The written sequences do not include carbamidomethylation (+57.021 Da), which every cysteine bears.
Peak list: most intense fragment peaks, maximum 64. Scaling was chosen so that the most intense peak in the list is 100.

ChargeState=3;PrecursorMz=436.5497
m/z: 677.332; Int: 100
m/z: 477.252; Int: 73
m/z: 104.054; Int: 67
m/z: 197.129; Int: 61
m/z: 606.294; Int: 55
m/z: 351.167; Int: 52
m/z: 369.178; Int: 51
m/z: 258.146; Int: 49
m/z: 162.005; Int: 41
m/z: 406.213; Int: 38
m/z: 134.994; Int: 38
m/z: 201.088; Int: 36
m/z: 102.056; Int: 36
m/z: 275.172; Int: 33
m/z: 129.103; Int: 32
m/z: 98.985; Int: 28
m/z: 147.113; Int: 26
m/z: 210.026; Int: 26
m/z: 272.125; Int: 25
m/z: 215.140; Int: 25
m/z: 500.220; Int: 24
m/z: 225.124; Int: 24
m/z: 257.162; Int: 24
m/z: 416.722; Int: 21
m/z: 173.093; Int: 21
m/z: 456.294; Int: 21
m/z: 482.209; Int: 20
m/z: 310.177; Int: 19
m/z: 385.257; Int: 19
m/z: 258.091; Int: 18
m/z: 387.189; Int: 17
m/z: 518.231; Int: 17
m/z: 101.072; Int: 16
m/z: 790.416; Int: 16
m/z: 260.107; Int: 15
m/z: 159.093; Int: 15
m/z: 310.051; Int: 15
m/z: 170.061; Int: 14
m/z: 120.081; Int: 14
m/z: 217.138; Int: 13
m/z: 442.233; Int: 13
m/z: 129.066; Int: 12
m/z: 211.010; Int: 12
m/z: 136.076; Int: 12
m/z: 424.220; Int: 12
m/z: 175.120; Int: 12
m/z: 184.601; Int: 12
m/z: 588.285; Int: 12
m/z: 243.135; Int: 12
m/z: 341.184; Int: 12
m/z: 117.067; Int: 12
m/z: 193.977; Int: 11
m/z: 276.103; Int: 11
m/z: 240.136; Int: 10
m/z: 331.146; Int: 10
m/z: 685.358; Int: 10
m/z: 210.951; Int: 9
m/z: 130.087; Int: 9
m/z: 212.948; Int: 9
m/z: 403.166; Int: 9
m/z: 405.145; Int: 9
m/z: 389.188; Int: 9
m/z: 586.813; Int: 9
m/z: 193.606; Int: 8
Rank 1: EIGSMIAEAMQK
Estimated probability: 0.99
PTMs: none
Chemical formula: C54H94N14O19S2
Calculated mass: 1306.6261 Da
Mass error: +0.9 ppm
Backbone bonds with an ion: 9 of 11
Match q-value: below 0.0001
Ion assignments: 147.113 = y1, 275.172 = y2, 406.213 = y3, 477.252 = y4, 606.294 = y5, 677.332 = y6, 790.416 = y7, 243.135 = b2, 387.189 = b4, 518.231 = b5, 129.103 = y1-H2O, 130.087 = y1-NH3, 257.162 = y2-H2O, 258.146 = y2-NH3, 389.188 = y3-NH3, 588.285 = y5-H2O, 225.124 = b2-H2O, 369.178 = b4-H2O, 500.220 = b5-H2O, 102.056 = a1, 215.140 = a2, 173.093 = internal-AE-CO, 201.088 = internal-AE, 258.091 = internal-GSM-H2O, 260.107 = internal-MQ, 272.125 = internal-AEA, 276.103 = internal-GSM, 331.146 = internal-AMQ, 403.166 = internal-AEAM, 101.072 = imm Q, 104.054 = imm M

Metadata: Digestion enzyme: trypsin. The experiment used Q Exactive as its mass spectrometer.